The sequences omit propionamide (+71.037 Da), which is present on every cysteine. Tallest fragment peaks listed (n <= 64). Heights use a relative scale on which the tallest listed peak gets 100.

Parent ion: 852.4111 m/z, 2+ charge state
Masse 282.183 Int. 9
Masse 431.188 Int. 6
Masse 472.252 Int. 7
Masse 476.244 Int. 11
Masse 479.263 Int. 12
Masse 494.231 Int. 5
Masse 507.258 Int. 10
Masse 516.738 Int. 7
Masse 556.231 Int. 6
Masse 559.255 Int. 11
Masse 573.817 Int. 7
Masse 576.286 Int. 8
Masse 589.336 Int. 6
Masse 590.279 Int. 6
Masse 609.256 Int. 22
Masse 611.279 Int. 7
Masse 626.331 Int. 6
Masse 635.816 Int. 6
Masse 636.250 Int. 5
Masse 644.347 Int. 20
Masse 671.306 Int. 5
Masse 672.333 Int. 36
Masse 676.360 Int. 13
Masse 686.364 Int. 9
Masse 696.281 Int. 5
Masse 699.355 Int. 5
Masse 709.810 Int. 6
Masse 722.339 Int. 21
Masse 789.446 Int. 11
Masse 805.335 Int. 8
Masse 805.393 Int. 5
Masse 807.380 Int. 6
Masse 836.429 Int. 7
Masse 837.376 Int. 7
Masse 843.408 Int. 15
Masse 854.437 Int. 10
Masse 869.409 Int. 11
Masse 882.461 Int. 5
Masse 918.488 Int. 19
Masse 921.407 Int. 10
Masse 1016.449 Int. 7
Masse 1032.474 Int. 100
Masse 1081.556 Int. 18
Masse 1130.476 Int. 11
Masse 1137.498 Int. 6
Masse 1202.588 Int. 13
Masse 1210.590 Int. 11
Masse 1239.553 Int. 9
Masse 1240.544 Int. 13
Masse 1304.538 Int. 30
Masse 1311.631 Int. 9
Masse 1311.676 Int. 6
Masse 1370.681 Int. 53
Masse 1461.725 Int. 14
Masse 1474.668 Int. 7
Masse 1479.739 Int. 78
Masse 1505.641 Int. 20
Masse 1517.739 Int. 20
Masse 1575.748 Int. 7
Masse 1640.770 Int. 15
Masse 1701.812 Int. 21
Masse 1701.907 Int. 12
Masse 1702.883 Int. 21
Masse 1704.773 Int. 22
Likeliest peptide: ADFPAGIPECGTDALR
Match probability: 90%
PTMs: only the fixed ones
Elemental formula: C73H114N20O25S
Theoretical neutral mass: 1702.7985 Da
Error: +5.4 ppm
Cleavages seen: 6 of 15
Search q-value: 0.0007
Protein: Valine--tRNA ligase (VARS1, P26640)
Position in protein: 908-923
Fragment assignments:
mz,ion
431.188,b4
516.738,y9++
559.255,b6
672.333,b7
843.408,p-H2O++
1032.474,y9
1202.588,y11
1370.681,y13
1517.739,y14

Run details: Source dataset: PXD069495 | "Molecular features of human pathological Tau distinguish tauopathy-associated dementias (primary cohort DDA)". This one is from Homo sapiens. Conditions of this sample: material: cerebral cortex; clinical group: Alzheimer disease; extract: sarkosyl-insoluble fraction. The protein sample was treated with trypsin for digestion. Source instrument: timsTOF Pro.